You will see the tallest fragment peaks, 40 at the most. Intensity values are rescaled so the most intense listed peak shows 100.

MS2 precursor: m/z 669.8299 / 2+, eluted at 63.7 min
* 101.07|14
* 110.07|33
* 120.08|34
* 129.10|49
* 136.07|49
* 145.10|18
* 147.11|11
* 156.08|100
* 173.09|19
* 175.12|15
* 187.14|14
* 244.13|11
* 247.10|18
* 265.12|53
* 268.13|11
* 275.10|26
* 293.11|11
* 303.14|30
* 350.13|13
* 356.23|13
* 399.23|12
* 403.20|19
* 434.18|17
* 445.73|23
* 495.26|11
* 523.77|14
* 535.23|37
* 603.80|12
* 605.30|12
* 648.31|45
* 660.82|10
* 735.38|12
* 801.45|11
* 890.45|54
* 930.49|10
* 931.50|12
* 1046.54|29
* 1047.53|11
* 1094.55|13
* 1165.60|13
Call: EYGVK(gg)LTMFH - very high
Molecular formula: C61H91N15O17S
Monoisotopic mass: 1337.6438 Da
Precursor mass error: +1.1 ppm
Cleavages seen: 9 of 9
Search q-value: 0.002
Observed mass: 1337.645 Da
Specificity: one end was not made by the enzyme
Stretches of unproven order: none
Peak annotations:
- 110.07: imm(H)
- 120.08: imm(F)
- 136.07: imm(Y)
- 156.08: y1
- 265.12: a2
- 275.10: b2-H2O
- 293.11: b2
- 303.14: y2
- 350.13: b3
- 356.23: internal K(gg)L
- 399.23: internal GVK(gg)
- 434.18: y3
- 445.73: y6(2+)
- 495.26: y7(2+)
- 523.77: y8(2+)
- 535.23: y4
- 605.30: y9(2+)
- 648.31: y5
- 660.82: precursor-H2O(2+)
- 890.45: y6
- 1046.54: y8

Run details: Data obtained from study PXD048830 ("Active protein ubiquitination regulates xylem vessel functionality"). The analysed material came from Arabidopsis thaliana. Sample conditions: material: seedling; treatment: dexamethasone (DEX); dose: 10 uM; time: 6 h; medium: Murashige and Skoog medium; extract: ubiquitin remnant (K-ε-GG) peptide immunoprecipitation. Proteins were cut into peptides with trypsin. Instrument: Q Exactive Plus (fragmentation by HCD).